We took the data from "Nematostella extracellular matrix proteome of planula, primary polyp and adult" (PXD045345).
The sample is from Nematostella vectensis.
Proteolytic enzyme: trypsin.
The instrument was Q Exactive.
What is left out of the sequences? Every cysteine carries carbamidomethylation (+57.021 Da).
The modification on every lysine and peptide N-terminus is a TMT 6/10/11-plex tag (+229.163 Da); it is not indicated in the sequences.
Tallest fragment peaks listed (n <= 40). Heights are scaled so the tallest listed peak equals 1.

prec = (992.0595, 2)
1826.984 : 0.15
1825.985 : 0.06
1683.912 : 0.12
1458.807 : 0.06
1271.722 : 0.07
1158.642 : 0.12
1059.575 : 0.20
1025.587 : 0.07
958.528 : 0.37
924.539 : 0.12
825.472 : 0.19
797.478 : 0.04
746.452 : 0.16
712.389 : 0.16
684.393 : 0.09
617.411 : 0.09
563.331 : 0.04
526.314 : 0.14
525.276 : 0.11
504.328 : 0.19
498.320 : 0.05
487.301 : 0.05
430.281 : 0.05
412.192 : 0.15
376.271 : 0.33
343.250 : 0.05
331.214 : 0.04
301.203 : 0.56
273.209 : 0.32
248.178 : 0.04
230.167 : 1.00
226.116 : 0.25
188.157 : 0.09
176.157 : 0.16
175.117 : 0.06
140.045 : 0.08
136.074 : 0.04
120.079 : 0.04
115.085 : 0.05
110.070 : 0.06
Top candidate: APQWLVTPDEIQK, 99%
Mods: only the fixed ones
Theoretical neutral mass: 1982.1243 Da
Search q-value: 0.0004
From protein: Dimethylglycine dehydrogenase, mitochondrial (NEMVEDRAFT_v1g243380, A7S7H8)
Precursor neutral mass: 1982.104 Da
Identified fragments:
m/z 376.271: y1
m/z 504.328: y2
m/z 617.411: y3
m/z 746.452: y4
m/z 958.528: y6
m/z 1059.575: y7
m/z 1158.642: y8
m/z 1271.722: y9
m/z 301.203: b1
m/z 526.314: b3
m/z 712.389: b4
m/z 825.472: b5
m/z 924.539: b6
m/z 1025.587: b7
m/z 487.301: y2-NH3
m/z 273.209: a1
m/z 498.320: a3
m/z 684.393: a4
m/z 797.478: a5
m/z 226.116: internal PQ
m/z 412.192: internal PQW
m/z 525.276: internal PQWL
m/z 230.167: cleaved tag